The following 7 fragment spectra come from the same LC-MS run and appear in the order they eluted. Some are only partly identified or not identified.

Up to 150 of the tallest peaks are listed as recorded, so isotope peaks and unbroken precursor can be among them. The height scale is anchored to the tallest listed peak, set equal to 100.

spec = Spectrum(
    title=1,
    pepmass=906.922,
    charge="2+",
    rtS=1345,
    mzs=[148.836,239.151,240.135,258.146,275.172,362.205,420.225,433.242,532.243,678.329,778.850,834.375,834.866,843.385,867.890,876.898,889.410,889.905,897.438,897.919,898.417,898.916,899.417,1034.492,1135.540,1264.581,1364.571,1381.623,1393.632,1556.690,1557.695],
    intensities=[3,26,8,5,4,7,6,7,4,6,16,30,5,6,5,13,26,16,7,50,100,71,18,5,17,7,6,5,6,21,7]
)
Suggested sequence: QKYEETHAELEASQK, carrying a sodium ion in place of a proton (+21.982 Da) at an undetermined site
Confidence: probable, 90%
Marked peaks: 898.417 precursor-NH3^2, 898.916 precursor-NH3^2 isotope, 897.919 precursor-H2O^2, 834.375 y14-NH3^2, 239.151 b2-H2O, 1556.690 y13, 899.417 precursor-NH3^2 2nd isotope, 1135.540 y10, 778.850 y13^2, 240.135 b2-NH3, 1264.581 y11, 1557.695 y13 isotope, 433.242 y4, 362.205 y3, 897.438 y8, 1393.632 y12, 420.225 b3, 1034.492 y9, 258.146 y2-NH3, 532.243 b4-NH3, 275.172 y2

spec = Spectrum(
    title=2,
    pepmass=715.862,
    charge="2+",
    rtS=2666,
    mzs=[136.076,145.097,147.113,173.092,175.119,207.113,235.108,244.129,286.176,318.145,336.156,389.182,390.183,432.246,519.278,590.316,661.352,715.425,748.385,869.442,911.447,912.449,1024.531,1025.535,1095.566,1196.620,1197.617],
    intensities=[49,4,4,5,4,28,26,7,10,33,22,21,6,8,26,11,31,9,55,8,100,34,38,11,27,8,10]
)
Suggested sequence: YATALYSAASK[+27.9949]EK
Confidence: probable, 90%
Mods: formylation on K11
Order not fixed by the main ion series: Y1-A2, K11-E12
Marked peaks: 911.447 y8, 748.385 y7, 136.076 imm(Y), 1024.531 y9, 912.449 y8 isotope, 318.145 b3-H2O, 661.352 y6, 207.113 a2, 1095.566 y10, 519.278 y4, 235.108 b2, 336.156 b3, 389.182 b4-H2O, 590.316 y5, 1025.535 y9 isotope, 286.176 internal TAL, 1197.617 y11 isotope, 432.246 y3, 1196.620 y11, 244.129 internal SK[+27.9949], 390.183 b4-H2O isotope, 173.092 internal AT, 147.113 y1, 145.097 internal AT-CO

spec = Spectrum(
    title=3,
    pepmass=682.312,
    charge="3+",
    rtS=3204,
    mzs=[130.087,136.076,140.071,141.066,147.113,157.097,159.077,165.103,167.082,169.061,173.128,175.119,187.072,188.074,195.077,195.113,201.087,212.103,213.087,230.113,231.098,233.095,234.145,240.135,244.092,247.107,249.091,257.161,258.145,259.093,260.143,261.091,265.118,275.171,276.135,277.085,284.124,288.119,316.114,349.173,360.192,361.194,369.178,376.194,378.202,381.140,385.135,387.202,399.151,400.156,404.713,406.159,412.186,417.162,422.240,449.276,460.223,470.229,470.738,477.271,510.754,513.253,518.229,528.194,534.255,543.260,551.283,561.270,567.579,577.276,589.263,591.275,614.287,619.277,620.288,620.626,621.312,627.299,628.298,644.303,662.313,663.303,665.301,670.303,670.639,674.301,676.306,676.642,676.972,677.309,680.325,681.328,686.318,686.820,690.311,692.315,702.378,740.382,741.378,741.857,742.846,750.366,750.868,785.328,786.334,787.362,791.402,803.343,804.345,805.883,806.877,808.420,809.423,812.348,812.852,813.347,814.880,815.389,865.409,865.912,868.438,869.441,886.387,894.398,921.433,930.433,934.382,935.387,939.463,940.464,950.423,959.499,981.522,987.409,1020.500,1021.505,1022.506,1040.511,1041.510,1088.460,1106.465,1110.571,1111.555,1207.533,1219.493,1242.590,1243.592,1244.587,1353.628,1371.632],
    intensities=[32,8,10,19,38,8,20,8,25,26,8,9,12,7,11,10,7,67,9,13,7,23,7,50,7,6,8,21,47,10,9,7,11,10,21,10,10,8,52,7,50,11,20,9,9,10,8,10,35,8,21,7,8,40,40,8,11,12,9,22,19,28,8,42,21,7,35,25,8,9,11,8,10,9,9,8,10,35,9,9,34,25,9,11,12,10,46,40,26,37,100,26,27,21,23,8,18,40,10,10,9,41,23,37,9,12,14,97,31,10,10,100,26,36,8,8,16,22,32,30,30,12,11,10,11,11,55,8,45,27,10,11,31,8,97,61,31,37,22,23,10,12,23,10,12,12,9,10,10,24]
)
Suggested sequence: [+27.9949]-SAETEKEMATMKEEFQK
Confidence: probable, 85%
Mods: formylation on the N-terminus
Order not fixed by the main ion series: S1-A2
Marked peaks: 808.420 y6, 680.325 y5, 803.343 b7, 934.382 b8, 316.114 b3, 258.145 y2-NH3, 676.306 precursor-H2O^3, 939.463 y7, 528.194 b5-H2O, 750.366 y12^2, 417.162 b4, 676.642 precursor-H2O^3 isotope, 422.240 y3, 147.113 y1, 677.309 precursor-H2O^3 3rd isotope, 1040.511 y8, 785.328 b7-H2O, 812.348 b14^2, 399.151 b4-H2O, 551.283 y4, 662.313 y5-H2O, 865.409 y14^2, 130.087 y1-NH3, 804.345 b7 isotope, 865.912 y14^2 isotope, 940.464 y7 isotope, 686.318 y11^2, 169.061 b2-H2O, 676.972 precursor-H2O^3 2nd isotope, 681.328 y5 isotope, 809.423 y6 isotope, 663.303 y5-NH3, 1371.632 y11, 1088.460 b10-H2O, 1111.555 y9, 233.095 internal TM, 750.868 y12^2 isotope, 815.389 y13^2 isotope, 1041.510 y8 isotope, 404.713 y6^2, 276.135 internal FQ, 686.820 y11^2 isotope, 534.255 y4-NH3, 257.161 y2-H2O, 159.077 a2, 814.880 y13^2, 791.402 y6-NH3, 187.072 b2, 470.229 y7^2, 1219.493 b11-H2O, 1242.590 y10, 460.223 internal KEMA, 1353.628 y11-H2O, 259.093 internal EE, 741.857 y12-NH3^2, 805.883 y13-H2O^2, 275.171 y2, 1244.587 y10 2nd isotope, 1106.465 b10, 674.301 b6, 577.276 y14^3, 213.087 internal ET-H2O, 260.143 internal MK, 620.288 y15^3, 786.334 b7-H2O isotope, 1243.592 y10 isotope, 935.387 b8 isotope, 987.409 b9-H2O, 812.852 b14^2 isotope, 813.347 b14^2 2nd isotope, 288.119 a3, 400.156 b4-H2O isotope, 518.229 internal EKEM, 620.626 y15^3 isotope, 231.098 internal ET, 406.159 internal EEF, 201.087 internal AE, 261.091 internal EM

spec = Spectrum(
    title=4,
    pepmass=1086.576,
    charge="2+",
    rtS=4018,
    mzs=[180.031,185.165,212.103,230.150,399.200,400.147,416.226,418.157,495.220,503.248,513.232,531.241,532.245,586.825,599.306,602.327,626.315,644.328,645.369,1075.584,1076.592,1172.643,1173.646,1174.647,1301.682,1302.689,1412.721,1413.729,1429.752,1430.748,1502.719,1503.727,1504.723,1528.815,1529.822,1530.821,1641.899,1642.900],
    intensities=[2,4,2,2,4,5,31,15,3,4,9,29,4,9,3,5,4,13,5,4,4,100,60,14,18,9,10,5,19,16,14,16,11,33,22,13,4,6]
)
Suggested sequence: DSSGALIVQEPPSFVTKPGSR
Confidence: probable, 90%
Mods: none
Order not fixed by the main ion series: D1-A5, P12-V15, T16-K17, P18-R21
Marked peaks: 1172.643 y11, 1173.646 y11 isotope, 1528.815 y14, 416.226 y4, 531.241 b6, 1529.822 y14 isotope, 1429.752 y13, 1301.682 y12, 1430.748 y13 isotope, 418.157 b5, 1174.647 y11 2nd isotope, 644.328 b7, 1530.821 y14 2nd isotope, 1412.721 y13-NH3, 586.825 y11^2, 1302.689 y12 isotope, 513.232 b6-H2O, 1642.900 y15 isotope, 1413.729 y13-NH3 isotope, 400.147 b5-H2O, 645.369 y6, 1641.899 y15, 532.245 b6 isotope, 1076.592 y10 isotope, 1075.584 y10, 626.315 b7-H2O, 503.248 a6, 399.200 y4-NH3, 230.150 internal TK

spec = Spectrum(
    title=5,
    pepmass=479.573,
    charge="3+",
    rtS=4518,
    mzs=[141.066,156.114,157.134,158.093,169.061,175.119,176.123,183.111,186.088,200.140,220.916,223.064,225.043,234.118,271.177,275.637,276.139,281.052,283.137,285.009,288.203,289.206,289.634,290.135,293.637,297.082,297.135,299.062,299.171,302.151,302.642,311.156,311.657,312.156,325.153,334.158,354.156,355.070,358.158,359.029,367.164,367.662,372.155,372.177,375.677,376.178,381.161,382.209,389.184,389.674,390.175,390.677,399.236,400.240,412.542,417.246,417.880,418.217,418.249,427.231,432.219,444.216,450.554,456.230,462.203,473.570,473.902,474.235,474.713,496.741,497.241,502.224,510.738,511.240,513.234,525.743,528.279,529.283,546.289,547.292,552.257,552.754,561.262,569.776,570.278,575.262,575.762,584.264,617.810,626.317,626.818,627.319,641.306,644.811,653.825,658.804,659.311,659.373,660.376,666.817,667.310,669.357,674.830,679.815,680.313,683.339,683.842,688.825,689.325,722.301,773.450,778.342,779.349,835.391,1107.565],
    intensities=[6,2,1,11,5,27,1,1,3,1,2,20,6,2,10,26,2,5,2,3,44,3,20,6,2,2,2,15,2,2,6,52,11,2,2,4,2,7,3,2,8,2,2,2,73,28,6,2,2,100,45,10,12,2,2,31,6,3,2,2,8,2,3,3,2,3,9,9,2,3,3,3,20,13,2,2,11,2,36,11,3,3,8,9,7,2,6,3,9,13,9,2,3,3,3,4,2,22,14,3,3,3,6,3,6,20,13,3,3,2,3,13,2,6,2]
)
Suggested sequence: ANLLQAEIEELR with a calcium ion in place of two protons (+37.947 Da) (unlocalised)
Confidence: probable, 90%
Marked peaks: 288.203 y2, 546.289 y4, 417.246 y3, 175.119 y1, 659.373 y5, 683.339 y11^2, 660.376 y5 isotope, 626.317 y10^2, 683.842 y11^2 isotope, 778.342 b7, 399.236 y3-H2O, 547.292 y4 isotope, 158.093 a2, 528.279 y4-H2O, 271.177 a3, 474.235 precursor-NH3^3 isotope, 473.902 precursor-NH3^3, 569.776 y9^2, 617.810 y10-NH3^2, 626.818 y10^2 isotope, 561.262 y9-NH3^2, 570.278 y9^2 isotope, 674.830 y11-NH3^2, 417.880 y10^3, 169.061 b2-NH3, 473.570 precursor-H2O^3, 289.206 y2 isotope, 186.088 b2, 418.217 y10^3 isotope, 400.240 y3-H2O isotope, 627.319 y10^2 2nd isotope, 779.349 b7 isotope, 418.249 y3 isotope, 513.234 y8^2, 529.283 y4-H2O isotope, 372.177 internal IEE, 299.171 b3, 176.123 y1 isotope

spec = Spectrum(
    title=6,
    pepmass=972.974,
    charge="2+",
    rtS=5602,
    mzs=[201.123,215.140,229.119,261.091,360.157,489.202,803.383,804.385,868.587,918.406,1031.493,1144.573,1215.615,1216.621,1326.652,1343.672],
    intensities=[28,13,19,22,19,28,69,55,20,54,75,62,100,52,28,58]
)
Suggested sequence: DLMELQALIDSH[+57.0215]FEAR
Confidence: uncertain, 55%
Runners-up: DLMELQALIDSHFE[+57.0215]AR (outside chance, 10%)
The doubt is over which residue is modified.
Marked peaks for the first candidate: 1215.615 y10, 1031.493 y8, 803.383 y6, 1144.573 y9, 1343.672 y11, 804.385 y6 isotope, 918.406 y7, 1216.621 y10 isotope, 201.123 a2, 1326.652 y11-NH3, 489.202 b4, 261.091 internal ME, 360.157 b3, 229.119 b2

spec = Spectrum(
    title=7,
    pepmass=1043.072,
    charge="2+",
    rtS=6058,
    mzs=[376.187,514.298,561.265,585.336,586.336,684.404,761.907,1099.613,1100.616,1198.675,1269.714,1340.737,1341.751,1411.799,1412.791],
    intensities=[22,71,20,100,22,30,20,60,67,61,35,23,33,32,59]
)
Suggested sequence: DFLAGGIAAAVSK[+27.9949]TAVAPIER
Confidence: probable, 90%
Mods: formylation on K13
Order not fixed by the main ion series: D1-L3, A4-G6, S12-A15, P18-R21
Marked peaks: 585.336 y5, 514.298 y4, 1100.616 y10 isotope, 1198.675 y11, 1099.613 y10, 1269.714 y12, 1341.751 y13 isotope, 1411.799 y14, 684.404 y6, 1340.737 y13, 376.187 b3, 586.336 y5 isotope, 561.265 b6

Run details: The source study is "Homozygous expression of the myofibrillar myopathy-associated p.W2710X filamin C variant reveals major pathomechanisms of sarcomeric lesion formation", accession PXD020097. The sample analysed here came from Mus musculus. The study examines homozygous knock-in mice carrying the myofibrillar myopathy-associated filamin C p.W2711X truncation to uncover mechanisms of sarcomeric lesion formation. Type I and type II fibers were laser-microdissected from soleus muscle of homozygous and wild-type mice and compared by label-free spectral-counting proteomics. The peptides come from proteins digested with trypsin. Instrument: Q Exactive.